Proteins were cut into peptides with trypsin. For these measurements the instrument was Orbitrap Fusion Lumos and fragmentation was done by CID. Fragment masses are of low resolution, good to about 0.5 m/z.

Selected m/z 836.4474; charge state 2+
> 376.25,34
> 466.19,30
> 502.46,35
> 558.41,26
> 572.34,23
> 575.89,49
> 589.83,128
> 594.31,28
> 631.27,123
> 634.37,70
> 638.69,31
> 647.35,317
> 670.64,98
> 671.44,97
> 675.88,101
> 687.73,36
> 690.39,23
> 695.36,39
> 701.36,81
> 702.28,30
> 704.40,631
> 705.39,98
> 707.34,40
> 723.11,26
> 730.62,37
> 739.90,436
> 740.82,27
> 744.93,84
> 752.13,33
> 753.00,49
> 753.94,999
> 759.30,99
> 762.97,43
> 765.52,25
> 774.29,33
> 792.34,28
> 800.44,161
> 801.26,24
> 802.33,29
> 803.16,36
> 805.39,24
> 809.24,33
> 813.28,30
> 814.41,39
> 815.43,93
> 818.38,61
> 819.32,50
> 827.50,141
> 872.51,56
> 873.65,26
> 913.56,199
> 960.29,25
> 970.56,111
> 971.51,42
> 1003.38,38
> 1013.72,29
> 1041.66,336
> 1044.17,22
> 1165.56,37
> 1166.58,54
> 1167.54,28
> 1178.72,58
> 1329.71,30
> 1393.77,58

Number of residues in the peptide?
Length: 14 residues.

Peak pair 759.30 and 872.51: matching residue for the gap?
The gap comes to 113.21. The residue that fits is leucine or isoleucine (L/I), residue mass 113.08.

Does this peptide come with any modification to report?
Yes, a TMT 6/10/11-plex tag on the N-terminus.

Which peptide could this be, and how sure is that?
(+229.16)-ITQEVLGAHDGGVF (0.99)

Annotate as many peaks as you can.
572.34 b3+, 589.83 b9++, 631.27 y6+, 647.35 b10++, 675.88 b11++, 701.36 b4+, 704.40 b12++, 744.93 b13-H2O++, 753.94 b13++, 759.30 y8+, 800.44 b5+, 801.26 b5+ M+1, 827.50 precursor-H2O++, 872.51 y9+, 873.65 y9+ M+1, 913.56 b6+, 970.56 b7+, 1041.66 b8+, 1178.72 b9+, 1329.71 y13+

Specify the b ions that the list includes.
b3, b4, b5, b6, b7, b8, b9, b10, b11, b12 and b13.

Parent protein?
Echinoderm microtubule-associated protein-like 2 (Eml2, Q6P6T4), residues 285 to 298.

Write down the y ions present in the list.
y6, y8, y9 and y13.